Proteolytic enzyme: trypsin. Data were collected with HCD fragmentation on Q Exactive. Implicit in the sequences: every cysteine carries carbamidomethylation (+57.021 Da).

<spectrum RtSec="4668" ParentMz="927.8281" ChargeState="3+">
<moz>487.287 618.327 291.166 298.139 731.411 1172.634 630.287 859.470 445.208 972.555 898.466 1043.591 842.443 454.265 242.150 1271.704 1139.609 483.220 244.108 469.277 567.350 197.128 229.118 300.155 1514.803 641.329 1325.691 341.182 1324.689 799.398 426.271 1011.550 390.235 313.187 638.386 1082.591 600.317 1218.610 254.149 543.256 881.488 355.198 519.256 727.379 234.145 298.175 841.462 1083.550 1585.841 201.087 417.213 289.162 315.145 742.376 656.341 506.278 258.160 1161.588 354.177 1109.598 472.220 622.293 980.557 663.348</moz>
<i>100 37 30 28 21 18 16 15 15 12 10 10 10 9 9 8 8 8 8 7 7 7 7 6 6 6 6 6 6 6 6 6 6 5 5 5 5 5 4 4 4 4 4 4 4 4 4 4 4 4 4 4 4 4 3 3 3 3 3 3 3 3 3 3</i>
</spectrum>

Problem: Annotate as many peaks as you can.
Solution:
ion	m/z
y2 +SK	234.145
y3 +G	291.166
y4 +V	390.235
y5 +P	487.287
y6 +M	618.327
y7 +L	731.411
y8 +Q	859.470
y9 +L	972.555
y10 +A	1043.591
y11 +E	1172.634
y12 +V	1271.704
y14 +GW	1514.803
y15 +A	1585.841
b4	354.177
b5 +E	483.220
b6 +F	630.287
b11	1083.550
b14 +IAG	1324.689
y5-H2O	469.277
y6-H2O	600.317
y8-H2O	841.462
y8-NH3	842.443
internal-PV	197.128
internal-AE	201.087
internal-VE	229.118
internal-LQ	242.150
internal-GW	244.108
internal-PVG	254.149
internal-PAE	298.139
internal-PVT	298.175
internal-VEA	300.155
internal-ALQ	313.187
internal-AGW	315.145
internal-PVGS	341.182
internal-PVTG	355.198
internal-ALQL	426.271
internal-PAEF	445.208
internal-PVTGV	454.265
internal-GWVE	472.220
internal-PVTGVI	567.350
internal-PAEFPV	641.329
b14 M+1	1325.691

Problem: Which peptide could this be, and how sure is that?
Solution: GQPAEFPVTGVIAGWVEALQLMPVGSK 99%

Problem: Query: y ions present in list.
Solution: y2, y3, y4, y5, y6, y7, y8, y9, y10, y11, y12, y14 and y15.

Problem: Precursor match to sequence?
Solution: The theoretical m/z is 927.8263, which gives an error of +1.9 ppm.

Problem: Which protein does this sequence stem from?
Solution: Peptidyl-prolyl cis-trans isomerase (fklB, B6ELM8), residues 144 to 170.